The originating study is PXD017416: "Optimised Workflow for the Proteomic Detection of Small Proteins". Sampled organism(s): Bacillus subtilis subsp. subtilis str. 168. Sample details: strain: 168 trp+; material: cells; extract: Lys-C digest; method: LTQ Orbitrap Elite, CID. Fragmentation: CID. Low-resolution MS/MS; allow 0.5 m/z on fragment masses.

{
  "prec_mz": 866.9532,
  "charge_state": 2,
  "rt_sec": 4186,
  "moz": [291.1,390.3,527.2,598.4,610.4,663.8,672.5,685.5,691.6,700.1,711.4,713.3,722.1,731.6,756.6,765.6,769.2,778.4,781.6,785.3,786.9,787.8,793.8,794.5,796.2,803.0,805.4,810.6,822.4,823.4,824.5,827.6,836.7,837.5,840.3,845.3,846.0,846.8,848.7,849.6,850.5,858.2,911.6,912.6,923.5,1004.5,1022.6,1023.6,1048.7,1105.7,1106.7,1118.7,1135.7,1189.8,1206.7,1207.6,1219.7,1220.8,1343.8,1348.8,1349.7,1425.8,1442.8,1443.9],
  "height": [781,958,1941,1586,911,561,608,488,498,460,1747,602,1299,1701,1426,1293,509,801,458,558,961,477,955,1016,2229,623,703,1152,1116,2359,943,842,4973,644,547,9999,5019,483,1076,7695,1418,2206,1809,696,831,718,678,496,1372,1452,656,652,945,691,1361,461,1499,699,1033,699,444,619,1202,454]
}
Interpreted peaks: [(291.1, "y3"), (390.3, "y4"), (527.2, "y5"), (598.4, "y6"), (610.4, "b5-H2O or y12^2+"), (672.5, "b12^2+"), (685.5, "b6"), (711.4, "y7"), (722.1, "b13^2+"), (731.6, "y14^2+"), (765.6, "b14^2+"), (786.9, "y15-H2O^2+"), (796.2, "y15^2+"), (805.4, "b7-NH3"), (810.6, "y8"), (822.4, "b7"), (858.2, "p-H2O^2+"), (911.6, "y9"), (912.6, "y9 13C"), (923.5, "b8"), (1004.5, "b9-H2O"), (1022.6, "b9"), (1023.6, "b9 13C"), (1048.7, "y10"), (1105.7, "y11"), (1106.7, "y11 13C"), (1118.7, "b10-NH3"), (1135.7, "b10"), (1206.7, "b11"), (1207.6, "b11 13C"), (1219.7, "y12"), (1220.8, "y12 13C"), (1343.8, "b12"), (1348.8, "y13"), (1349.7, "y13 13C"), (1425.8, "b13-NH3"), (1442.8, "b13")]
Matches:
1) [Carbamyl]-VELENGHTVLAHVSGK [fairly high, 85%]
Calculated mass: 1731.8904 Da
Error: +0.8 ppm
Explained intensity: 46%
Bonds covered: 14 of 15
Taxon: Bacillus subtilis
Order taken from the database: G15-K16